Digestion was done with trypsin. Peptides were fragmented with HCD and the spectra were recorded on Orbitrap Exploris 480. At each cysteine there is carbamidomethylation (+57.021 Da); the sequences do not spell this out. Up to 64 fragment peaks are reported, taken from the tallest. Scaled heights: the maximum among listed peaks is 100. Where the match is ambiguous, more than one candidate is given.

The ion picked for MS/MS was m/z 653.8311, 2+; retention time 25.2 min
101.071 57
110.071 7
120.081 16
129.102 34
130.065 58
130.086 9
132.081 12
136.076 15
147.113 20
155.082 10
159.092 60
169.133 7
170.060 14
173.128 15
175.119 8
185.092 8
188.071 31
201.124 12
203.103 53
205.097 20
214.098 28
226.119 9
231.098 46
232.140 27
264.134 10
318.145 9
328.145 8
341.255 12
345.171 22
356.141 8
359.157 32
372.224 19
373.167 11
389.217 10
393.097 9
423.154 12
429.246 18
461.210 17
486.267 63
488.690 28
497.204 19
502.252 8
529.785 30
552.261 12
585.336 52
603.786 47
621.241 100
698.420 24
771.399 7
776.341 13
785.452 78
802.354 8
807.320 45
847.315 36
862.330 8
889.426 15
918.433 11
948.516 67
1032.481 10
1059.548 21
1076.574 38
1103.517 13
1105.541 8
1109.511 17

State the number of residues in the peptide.
12 amino acid residues.

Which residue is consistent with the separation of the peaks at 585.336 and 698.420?
A residue mass of 113.084, that of leucine or isoleucine (L/I), matches the observed gap of 113.084.

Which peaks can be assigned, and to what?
{"147.113": "y1+ +K", "372.224": "y3+ +PQ", "429.246": "y4+ +G", "486.267": "y5+ +G", "585.336": "y6+ +V", "698.420": "y7+ +I", "785.452": "y8+ +S", "948.516": "y9+ +Y", "1076.574": "y10+ +Q", "231.098": "b2+ +TE", "359.157": "b3+ +Q", "129.102": "y1-H2O+", "130.086": "y1-NH3+", "1059.548": "y10-NH3+", "529.785": "y10-H2O++", "203.103": "a2+", "101.071": "immonium Q", "136.076": "immonium Y"}

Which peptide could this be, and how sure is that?
1. TEQYSIVGGPQK: 90%
Probable co-eluting peptide: VPGYLEEEGANK, 2+, precursor 653.32. Ions: y4+ 389.217, y7+ 776.341, y8+ 889.426, y10+ 1109.511